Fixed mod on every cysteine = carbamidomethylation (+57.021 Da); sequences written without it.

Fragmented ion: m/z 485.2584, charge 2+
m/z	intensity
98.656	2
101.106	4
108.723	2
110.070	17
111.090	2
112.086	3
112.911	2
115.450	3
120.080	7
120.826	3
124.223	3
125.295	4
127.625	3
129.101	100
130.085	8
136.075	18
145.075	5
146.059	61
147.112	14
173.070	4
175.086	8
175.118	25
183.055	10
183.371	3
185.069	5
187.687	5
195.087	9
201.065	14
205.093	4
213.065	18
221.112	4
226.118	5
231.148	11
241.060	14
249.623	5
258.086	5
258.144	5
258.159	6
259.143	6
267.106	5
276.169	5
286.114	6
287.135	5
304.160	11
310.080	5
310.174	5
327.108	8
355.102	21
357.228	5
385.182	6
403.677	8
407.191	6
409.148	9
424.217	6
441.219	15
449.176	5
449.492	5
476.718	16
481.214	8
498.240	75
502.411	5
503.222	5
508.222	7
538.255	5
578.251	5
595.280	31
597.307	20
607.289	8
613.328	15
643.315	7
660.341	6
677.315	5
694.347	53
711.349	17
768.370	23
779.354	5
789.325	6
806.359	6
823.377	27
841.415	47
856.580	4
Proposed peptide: KFVGNNYK, 99%
Molecular formula: C45H68N12O12 | Calculated monoisotopic mass: 968.5080 Da | Error: -5.9 ppm | Share of listed intensity explained: 38% | Bond coverage: 7 of 7 | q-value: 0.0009 | Protein match: TonB family protein (Fjoh_0490, A5FMP1) | Position in protein: 186-193 | Measured neutral mass: 968.502 Da | Termini: one end was not made by the enzyme | Residues the ladder does not order: none
Peaks accounted for: 101.106 [a1]; 120.080 [F immonium]; 129.101 [y1-H2O]; 130.085 [y1-NH3]; 136.075 [Y immonium]; 147.112 [y1]; 258.159 [b2-H2O]; 259.143 [b2-NH3]; 276.169 [b2]; 286.114 [GNN internal]; 310.174 [y2]; 357.228 [b3-H2O]; 385.182 [VGNN internal]; 407.191 [y3-NH3]; 424.217 [y3]; 449.176 [GNNY internal]; 538.255 [y4]; 578.251 [y5-NH3]; 595.280 [y5]; 643.315 [b6-NH3]; 660.341 [b6]; 677.315 [y6-NH3]; 694.347 [y6]; 841.415 [y7]

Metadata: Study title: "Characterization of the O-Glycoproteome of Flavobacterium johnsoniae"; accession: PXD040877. The sample was sourced from Flavobacterium johnsoniae UW101. Sample conditions: strain: UW101; material: soluble fraction; extract: SDS-PAGE gel bands, trypsin digest. The protein sample was treated with trypsin for digestion. Spectrometer: Orbitrap Fusion Lumos.